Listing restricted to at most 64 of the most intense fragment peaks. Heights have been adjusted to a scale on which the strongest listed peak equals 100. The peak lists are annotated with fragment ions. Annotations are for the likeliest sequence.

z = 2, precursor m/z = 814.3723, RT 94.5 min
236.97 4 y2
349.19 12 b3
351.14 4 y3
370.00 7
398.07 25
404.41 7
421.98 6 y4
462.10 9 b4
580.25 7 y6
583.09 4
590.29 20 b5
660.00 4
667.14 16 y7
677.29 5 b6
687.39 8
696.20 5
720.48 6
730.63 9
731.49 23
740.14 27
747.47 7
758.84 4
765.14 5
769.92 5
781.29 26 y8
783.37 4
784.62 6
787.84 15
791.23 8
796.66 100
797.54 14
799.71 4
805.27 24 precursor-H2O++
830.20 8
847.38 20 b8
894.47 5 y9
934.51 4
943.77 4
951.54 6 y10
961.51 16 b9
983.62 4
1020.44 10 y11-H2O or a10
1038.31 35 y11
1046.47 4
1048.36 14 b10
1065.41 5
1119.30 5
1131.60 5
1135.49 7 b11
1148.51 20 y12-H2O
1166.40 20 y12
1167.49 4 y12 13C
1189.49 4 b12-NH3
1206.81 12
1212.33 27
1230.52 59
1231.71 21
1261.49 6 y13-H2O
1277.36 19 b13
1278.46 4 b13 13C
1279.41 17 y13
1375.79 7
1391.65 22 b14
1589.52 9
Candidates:
1) NYALQSGLNSSAANSM | 99%
Modifications: none
Chemical formula: C66H106N20O26S
Calculated monoisotopic mass: 1626.7308 Da
Precursor mass error: -0.5 ppm
Share of listed intensity explained: 43%
Protein: Major ampullate spidroin 3B variant 3 (MaSp3B3, A0A8X6WIM3)
Species: Trichonephila clavipes
Peptide ends: one end was not made by the enzyme
Residues the ladder does not order: N1-A3, S15-M16

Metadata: The sample originates from Trichonephila clavipes. Conditions of this sample: material: dragline silk. The protease used was trypsin. The experiment used LTQ Orbitrap as its mass spectrometer. Fragment m/z values are accurate only to about 0.5.